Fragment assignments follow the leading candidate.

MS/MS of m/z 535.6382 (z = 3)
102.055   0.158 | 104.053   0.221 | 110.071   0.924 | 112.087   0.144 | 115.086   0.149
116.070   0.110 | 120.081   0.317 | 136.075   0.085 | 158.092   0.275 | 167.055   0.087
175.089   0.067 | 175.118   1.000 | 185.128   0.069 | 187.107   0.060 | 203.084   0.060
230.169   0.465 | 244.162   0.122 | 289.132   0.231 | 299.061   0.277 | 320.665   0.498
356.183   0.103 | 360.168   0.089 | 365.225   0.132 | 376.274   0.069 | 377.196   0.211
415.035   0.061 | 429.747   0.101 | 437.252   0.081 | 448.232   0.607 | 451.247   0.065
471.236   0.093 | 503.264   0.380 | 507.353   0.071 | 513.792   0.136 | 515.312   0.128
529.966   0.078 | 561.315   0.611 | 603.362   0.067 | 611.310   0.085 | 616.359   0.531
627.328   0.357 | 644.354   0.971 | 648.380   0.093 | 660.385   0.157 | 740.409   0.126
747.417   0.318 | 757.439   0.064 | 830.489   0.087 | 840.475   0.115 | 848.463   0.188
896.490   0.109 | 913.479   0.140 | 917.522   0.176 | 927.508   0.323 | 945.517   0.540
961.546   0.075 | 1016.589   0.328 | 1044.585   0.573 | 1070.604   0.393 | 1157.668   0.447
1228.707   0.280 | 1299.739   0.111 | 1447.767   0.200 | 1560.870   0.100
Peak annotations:
175.118: y1
644.354: b3
561.315: y5
448.232: y4
1044.585: b7
945.517: b6
616.359: a3
230.169: whole tag
1157.668: b8
627.328: b3-NH3
1016.589: a7
927.508: b6-H2O
747.417: y7
1228.707: b9
158.092: y1-NH3
289.132: y2-NH3
104.053: immonium M
377.196: y3
848.463: y8
917.522: a6
102.055: immonium E
660.385: y6
112.087: immonium R-NH3
513.792: b7-H2O++
515.312: b2
740.409: b4-NH3
840.475: b5-H2O
1299.739: b10
429.747: b5++
360.168: y3-NH3
961.546: y9
185.128: LA internal
175.089: AM-CO internal
757.439: b4
203.084: AM internal
187.107: SV internal
Leading candidate: (tmt)-REEITSVLAAMR - very strong
Calculated mass: 1603.8919 Da; Share of listed intensity explained: 67%; Taxon: Nematostella vectensis; Observed mass: 1603.893 Da; Order taken from the database: R1-E2

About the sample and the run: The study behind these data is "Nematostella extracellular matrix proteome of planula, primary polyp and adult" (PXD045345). Species sampled: Nematostella vectensis. Conditions of this sample: material: decellularized mesoglea (extracellular matrix). Peptides were produced with trypsin as the protease. The mass spectrometer was Q Exactive.